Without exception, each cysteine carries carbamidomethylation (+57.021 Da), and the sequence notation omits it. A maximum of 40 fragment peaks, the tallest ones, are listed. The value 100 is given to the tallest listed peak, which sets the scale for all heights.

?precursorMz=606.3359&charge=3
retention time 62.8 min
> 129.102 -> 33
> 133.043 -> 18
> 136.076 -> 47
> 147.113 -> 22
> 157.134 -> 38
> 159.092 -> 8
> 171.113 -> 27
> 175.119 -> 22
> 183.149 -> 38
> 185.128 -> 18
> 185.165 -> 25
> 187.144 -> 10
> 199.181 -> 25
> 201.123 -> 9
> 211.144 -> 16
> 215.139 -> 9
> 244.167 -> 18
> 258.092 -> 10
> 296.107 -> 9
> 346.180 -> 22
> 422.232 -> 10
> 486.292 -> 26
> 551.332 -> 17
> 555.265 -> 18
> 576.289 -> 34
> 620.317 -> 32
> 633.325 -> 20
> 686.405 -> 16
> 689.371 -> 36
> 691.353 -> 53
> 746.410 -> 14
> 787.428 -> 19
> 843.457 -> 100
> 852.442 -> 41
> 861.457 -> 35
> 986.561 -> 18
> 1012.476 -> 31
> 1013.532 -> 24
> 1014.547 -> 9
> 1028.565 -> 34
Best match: HVSPAGAALGLPLTEVER, probability 0.90
Modifications: none; Calculated mass: 1815.9843 Da; Precursor mass error: +0.9 ppm; Intensity explained: 30%; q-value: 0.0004
Peak identities:
> 129.102 -> 33 n/a
> 133.043 -> 18 n/a
> 136.076 -> 47 n/a
> 147.113 -> 22 n/a
> 157.134 -> 38 n/a
> 159.092 -> 8 n/a
> 171.113 -> 27 n/a
> 175.119 -> 22 y1
> 183.149 -> 38 n/a
> 185.128 -> 18 n/a
> 185.165 -> 25 n/a
> 187.144 -> 10 n/a
> 199.181 -> 25 n/a
> 201.123 -> 9 n/a
> 211.144 -> 16 n/a
> 215.139 -> 9 n/a
> 244.167 -> 18 n/a
> 258.092 -> 10 n/a
> 296.107 -> 9 n/a
> 346.180 -> 22 b8++
> 422.232 -> 10 y7++
> 486.292 -> 26 n/a
> 551.332 -> 17 n/a
> 555.265 -> 18 n/a
> 576.289 -> 34 n/a
> 620.317 -> 32 b7
> 633.325 -> 20 y5
> 686.405 -> 16 n/a
> 689.371 -> 36 n/a
> 691.353 -> 53 b8
> 746.410 -> 14 y6
> 787.428 -> 19 n/a
> 843.457 -> 100 y7
> 852.442 -> 41 n/a
> 861.457 -> 35 b10
> 986.561 -> 18 n/a
> 1012.476 -> 31 n/a
> 1013.532 -> 24 n/a
> 1014.547 -> 9 n/a
> 1028.565 -> 34 n/a

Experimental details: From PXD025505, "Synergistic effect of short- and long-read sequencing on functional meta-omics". Sample conditions: organism: human gut metagenome; material: feces; clinical group: healthy; extract: protein fraction from sequential DNA/RNA/protein extraction, in-gel tryptic digest. Enzymatic digestion was performed using trypsin. Spectra were acquired on Q Exactive HF.